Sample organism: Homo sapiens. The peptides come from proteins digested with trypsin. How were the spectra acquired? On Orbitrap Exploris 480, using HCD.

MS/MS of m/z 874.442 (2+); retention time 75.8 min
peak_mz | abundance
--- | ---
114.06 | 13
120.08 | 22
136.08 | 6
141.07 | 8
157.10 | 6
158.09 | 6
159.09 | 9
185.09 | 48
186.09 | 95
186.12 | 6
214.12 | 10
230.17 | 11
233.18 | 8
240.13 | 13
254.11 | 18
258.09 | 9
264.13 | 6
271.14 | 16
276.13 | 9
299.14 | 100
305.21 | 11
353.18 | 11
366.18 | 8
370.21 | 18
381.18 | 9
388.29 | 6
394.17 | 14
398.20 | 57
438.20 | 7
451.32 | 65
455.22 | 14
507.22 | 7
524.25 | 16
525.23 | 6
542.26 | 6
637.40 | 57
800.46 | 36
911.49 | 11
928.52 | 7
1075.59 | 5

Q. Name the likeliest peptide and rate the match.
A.
1) [Acetyl]-AANVGSMFQYWK[TMTpro]	99%

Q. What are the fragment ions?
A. b1 at 114.06, imm(F) at 120.08, imm(Y) at 136.08, a2 at 157.10, int(AN-CO) at 158.09, imm(W) at 159.09, b2 at 185.09, int(AN) at 186.09, int(NV-CO) at 186.12, int(NV) at 214.12, a3 at 271.14, int(FQ) at 276.13, b3 at 299.14, tag ion at 305.21, a4 at 370.21, b4-NH3 at 381.18, b4 at 398.20, b5-NH3 at 438.20, y1 at 451.32, b5 at 455.22, b6-H2O at 524.25, b6-NH3 at 525.23, b6 at 542.26, y2 at 637.40, y3 at 800.46, y4-NH3 at 911.49, y4 at 928.52, y5 at 1075.59